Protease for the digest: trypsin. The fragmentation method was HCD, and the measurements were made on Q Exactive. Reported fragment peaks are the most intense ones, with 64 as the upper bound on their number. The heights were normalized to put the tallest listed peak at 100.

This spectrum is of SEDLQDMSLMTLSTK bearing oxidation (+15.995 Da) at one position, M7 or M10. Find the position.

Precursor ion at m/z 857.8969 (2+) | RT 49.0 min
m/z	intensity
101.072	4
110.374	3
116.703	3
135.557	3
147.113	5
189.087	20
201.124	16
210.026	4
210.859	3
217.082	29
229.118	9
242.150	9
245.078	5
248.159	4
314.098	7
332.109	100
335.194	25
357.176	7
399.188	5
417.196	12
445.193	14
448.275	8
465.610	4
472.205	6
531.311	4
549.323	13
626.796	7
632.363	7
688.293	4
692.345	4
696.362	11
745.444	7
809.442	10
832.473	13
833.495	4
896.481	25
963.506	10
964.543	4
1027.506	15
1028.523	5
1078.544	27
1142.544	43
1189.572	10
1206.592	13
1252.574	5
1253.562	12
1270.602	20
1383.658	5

Putting the modification on M10 matches y6 at 696.362, y7 at 809.442 and y8 at 896.481; putting it on M7 does not. Assigned site M10: SEDLQDMSLM(+15.99)TLSTK.

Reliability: 99%
Assignments: b3 = 332.109 | y10 = 1142.544 | b2 = 217.082 | y10-CH4SO = 1078.544 | y8 = 896.481 | y3 = 335.194 | y11 = 1270.602 | a2 = 189.087 | int(SL) = 201.124 | y9 = 1027.506 | b4 = 445.193 | y8-CH4SO = 832.473 | y5 = 549.323 | y11-NH3 = 1253.562 | a4 = 417.196 | y6 = 696.362 | y7 = 809.442 | int(DL) = 229.118 | int(LQ) = 242.150 | y4 = 448.275 | y6-CH4SO = 632.363 | int(DLQ) = 357.176 | y11-H2O 2+ = 626.796 | b3-H2O = 314.098 | y7-CH4SO = 745.444 | int(DLQD) = 472.205 | y1 = 147.113 | int(ED) = 245.078 | y2 = 248.159 | immonium Q = 101.072 | y12 2+ = 692.345 | y5-H2O = 531.311